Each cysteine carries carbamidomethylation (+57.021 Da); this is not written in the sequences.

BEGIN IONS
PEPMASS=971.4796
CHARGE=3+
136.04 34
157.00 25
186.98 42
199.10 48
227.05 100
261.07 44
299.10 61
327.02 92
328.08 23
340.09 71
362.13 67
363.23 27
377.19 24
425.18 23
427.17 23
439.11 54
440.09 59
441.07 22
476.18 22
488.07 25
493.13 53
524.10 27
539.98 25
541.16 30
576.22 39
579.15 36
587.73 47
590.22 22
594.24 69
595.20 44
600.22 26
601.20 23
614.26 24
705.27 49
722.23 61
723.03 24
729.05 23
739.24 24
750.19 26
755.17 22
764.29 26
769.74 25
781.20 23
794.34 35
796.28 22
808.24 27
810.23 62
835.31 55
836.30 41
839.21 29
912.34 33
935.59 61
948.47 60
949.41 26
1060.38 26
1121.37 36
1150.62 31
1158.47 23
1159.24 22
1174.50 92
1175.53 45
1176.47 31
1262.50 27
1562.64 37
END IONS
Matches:
1. YYLLSNGTPEIVGEDSPELIQTMTNK (confidence 90%)
PTMs: none
Share of listed intensity explained: 44%
From protein: Multicopper oxidase, type 2 (Tery_5023, Q10UY9)
Neutral mass: 2911.417 Da
Order not fixed by the main ion series: L4-T8, P9-V12, G13-S16, P17-E18, N25-K26
Interpreted peaks: 136.04 (Y immonium), 261.07 (y2), 299.10 (a2), 327.02 (b2), 362.13 (y3), 440.09 (b3), 441.07 (b3 M+1), 476.18 (y4-NH3), 493.13 (y4), 587.73 (y10^2), 594.24 (y5), 705.27 (y6-NH3), 722.23 (y6), 835.31 (y7), 912.34 (b8), 948.47 (y8), 949.41 (y8 M+1), 1060.38 (y9-NH3), 1121.37 (b10-NH3), 1174.50 (y10), 1175.53 (y10 M+1), 1562.64 (y14)

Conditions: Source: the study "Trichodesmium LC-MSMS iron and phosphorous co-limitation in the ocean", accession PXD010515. Species: Trichodesmium erythraeum IMS101. Digestion of the proteins employed trypsin. Data acquired on Orbitrap Fusion. MS2 resolution: low (0.5 m/z tolerance).